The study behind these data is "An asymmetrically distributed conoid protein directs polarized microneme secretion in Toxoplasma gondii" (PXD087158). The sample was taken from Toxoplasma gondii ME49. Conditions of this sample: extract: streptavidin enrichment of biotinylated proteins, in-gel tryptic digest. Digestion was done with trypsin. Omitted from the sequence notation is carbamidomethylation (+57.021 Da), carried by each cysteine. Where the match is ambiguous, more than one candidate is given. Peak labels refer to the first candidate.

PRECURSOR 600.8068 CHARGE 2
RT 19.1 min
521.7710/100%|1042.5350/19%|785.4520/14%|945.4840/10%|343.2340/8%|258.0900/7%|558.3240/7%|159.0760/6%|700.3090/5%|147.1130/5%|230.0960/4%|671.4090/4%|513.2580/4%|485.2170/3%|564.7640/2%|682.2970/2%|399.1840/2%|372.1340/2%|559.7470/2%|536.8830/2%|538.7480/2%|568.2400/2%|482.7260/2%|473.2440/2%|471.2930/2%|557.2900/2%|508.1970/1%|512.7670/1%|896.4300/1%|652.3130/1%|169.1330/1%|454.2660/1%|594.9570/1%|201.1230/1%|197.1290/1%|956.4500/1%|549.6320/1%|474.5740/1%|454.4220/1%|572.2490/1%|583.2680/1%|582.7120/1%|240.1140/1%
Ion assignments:
- 147.1130: y_1
- 343.2340: y_3
- 471.2930: y_4
- 558.3240: y_5
- 671.4090: y_6
- 785.4520: y_7
- 945.4840: y_8
- 473.2440: y_8++
- 1042.5350: y_9
- 521.7710: y_9++
- 557.2900: y_10++
- 159.0760: b_2
- 454.2660: y_4-NH3
- 512.7670: y_9-H2O++
- 513.2580: y_9-NH3++
- 169.1330: internal-PV-CO
- 197.1290: internal-PV
- 201.1230: internal-LS
- 230.0960: internal-PC-CO
- 258.0900: internal-PC
- 372.1340: internal-PCN
- 485.2170: internal-PCNL
- 572.2490: internal-PCNLS
- 700.3090: internal-PCNLSQ
Sequences that fit: {"SAPCNLSQPVK": 0.99}
Modifications: only the fixed ones
Formula: C50H85N15O17S
Theoretical neutral mass: 1199.5969 Da
Precursor error: +1.8 ppm
Cleavages seen: 9 of 10
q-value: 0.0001
Species: Toxoplasma gondii
Observed mass: 1199.599 Da